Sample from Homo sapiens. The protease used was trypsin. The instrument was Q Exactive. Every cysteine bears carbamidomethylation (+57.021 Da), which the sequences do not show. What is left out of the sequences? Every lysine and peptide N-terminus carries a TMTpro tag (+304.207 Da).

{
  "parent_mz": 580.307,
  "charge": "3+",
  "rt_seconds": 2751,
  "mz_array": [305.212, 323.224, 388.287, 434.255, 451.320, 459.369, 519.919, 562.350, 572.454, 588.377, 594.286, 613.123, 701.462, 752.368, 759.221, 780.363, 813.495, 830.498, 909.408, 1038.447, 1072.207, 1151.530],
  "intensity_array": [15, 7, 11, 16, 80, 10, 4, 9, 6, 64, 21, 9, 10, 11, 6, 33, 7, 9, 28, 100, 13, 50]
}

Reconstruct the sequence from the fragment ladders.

The neutral mass calculated from the precursor m/z 580.307 and charge 3+ is 1737.899 Da.

The y series goes from the C-terminus, and its starting value is water plus a proton (19.018):
y1 451.320: +432.302 = K(+304.21)
y2 588.377: +137.057 = H
y3 701.462: +113.085 = L/I
y4 830.498: +129.036 = E
The last y ion falls 908.41 short of MH+, which corresponds to an open gap

b ladder, starting at 1.007 for a proton, read from the N-terminus:
b1 434.255: +433.248 = E with the terminal +304.21
b2 594.286: +160.031 = C(+57.02)
b3 780.363: +186.077 = W
b4 909.408: +129.045 = E
b5 1038.447: +129.039 = E
b6 1151.530: +113.083 = L/I
Subtract the last b ion from the whole peptide (MH+, less water): 569.37 = possibly H + K(+304.21)

Peptide match ECWEELHK; calc. mass 1737.901 Da. The ladders do not distinguish L from I.

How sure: almost certain
Marked peaks: tag ion at 305.212; b1 at 434.255; y1 at 451.320; y2 at 588.377; b2 at 594.286; y3 at 701.462; a3 at 752.368; b3 at 780.363; y4 at 830.498; b4 at 909.408; b5 at 1038.447; b6 at 1151.530